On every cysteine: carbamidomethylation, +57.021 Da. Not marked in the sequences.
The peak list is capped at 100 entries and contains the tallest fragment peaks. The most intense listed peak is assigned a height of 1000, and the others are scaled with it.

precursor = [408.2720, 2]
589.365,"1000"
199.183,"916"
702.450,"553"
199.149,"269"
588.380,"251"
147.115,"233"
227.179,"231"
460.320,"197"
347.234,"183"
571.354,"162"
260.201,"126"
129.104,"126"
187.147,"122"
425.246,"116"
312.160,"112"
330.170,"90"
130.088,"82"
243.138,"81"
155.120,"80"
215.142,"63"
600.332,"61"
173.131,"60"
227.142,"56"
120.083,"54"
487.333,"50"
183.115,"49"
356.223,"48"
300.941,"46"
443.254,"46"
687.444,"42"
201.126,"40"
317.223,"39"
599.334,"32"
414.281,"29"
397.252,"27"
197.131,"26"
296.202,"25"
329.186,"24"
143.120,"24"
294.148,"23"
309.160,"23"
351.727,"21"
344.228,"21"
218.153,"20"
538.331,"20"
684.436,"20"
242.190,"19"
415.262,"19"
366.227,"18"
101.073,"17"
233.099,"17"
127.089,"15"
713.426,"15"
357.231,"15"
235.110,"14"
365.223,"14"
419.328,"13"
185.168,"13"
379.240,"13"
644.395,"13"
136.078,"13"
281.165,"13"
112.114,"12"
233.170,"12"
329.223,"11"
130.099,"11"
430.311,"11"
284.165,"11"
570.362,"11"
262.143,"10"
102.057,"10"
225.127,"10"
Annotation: y1 +K (147.115), y2 +I (260.201), y3 +S (347.234), y4 +L (460.320), y5 +E (589.365), y6 +L (702.450), y6(2+) (351.727), b2 +LL (227.179), b3 +E (356.223), y1-H2O (129.104), y1-NH3 (130.088), y2-H2O (242.190), y3-H2O (329.223), y5-H2O (571.354), y6-H2O (684.436), b5-H2O (538.331), a2 (199.183), internal LS-CO (173.131), internal LS-H2O (183.115), internal LS (201.126), internal LE-CO (215.142), internal LE-H2O (225.127), internal LE (243.138), internal ELS-H2O (312.160), internal ELS (330.170), internal LELS (443.254), immonium E (102.057)
First choice: LLELSIK (confidence 99%)
Mods: none; Monoisotopic mass: 814.5164 Da; Precursor mass error: +16.0 ppm; Bonds covered: 6 of 6; From protein: Large ribosomal subunit protein uL13 (rplM, A0A1D2KUI6); Position in protein: 101-107; Species: Brochothrix thermosphacta; Residues the ladder does not order: none

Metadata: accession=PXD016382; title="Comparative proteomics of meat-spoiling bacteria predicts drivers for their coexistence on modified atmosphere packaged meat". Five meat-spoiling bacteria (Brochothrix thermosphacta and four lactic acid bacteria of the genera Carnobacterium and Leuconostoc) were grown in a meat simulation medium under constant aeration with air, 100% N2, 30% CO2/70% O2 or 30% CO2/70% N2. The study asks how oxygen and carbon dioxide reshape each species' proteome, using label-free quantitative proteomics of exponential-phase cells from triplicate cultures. The sample: material: bacterial cells; medium: meat simulation medium; time: exponential growth phase. Proteins were digested with trypsin. Run on Q Exactive HF-X, fragmented with HCD.